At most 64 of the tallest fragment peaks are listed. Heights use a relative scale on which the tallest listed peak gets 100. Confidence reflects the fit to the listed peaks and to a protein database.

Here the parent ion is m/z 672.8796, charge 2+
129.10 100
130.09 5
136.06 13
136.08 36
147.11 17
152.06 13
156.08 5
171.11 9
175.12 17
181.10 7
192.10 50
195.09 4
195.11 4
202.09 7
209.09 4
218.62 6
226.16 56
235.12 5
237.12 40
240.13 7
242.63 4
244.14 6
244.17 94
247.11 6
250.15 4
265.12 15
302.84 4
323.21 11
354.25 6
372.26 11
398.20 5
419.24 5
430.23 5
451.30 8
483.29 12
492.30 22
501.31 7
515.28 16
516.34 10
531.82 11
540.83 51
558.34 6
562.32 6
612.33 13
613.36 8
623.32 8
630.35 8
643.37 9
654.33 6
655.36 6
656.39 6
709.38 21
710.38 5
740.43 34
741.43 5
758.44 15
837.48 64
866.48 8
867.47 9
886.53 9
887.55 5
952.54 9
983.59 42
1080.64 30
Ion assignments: 129.10: y1-H2O+; 130.09: y1-NH3+; 136.08: imm Y; 147.11: y1+; 195.11: internal PP; 226.16: y2-H2O+; 237.12: a2+; 244.17: y2+; 247.11: b2-H2O+; 265.12: b2+; 323.21: internal PPK; 354.25: y3-H2O+; 372.26: y3+; 483.29: y4-H2O+; 492.30: y8++; 501.31: y4+; 515.28: internal KKEE; 531.82: y9-H2O++; 540.83: y9++; 612.33: y5-H2O+; 630.35: y5+; 709.38: internal PPKKEE; 740.43: y6-H2O+; 758.44: y6+; 886.53: y7+; 983.59: y8+; 1080.64: y9+
Top candidate: YTPPKKEEKPK (confident, 99%)
Modifications: none; Theoretical neutral mass: 1343.7449 Da; Backbone bonds with an ion: 9 of 10; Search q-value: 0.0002; Stretches of unproven order: Y1-T2

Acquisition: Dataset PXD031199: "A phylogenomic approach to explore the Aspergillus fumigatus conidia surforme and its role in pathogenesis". The sample: material: conidial surface peptides (trypsin shaving); medium: potato dextrose agar. Enzymatic digestion was performed using trypsin. Instrument used: Q Exactive HF.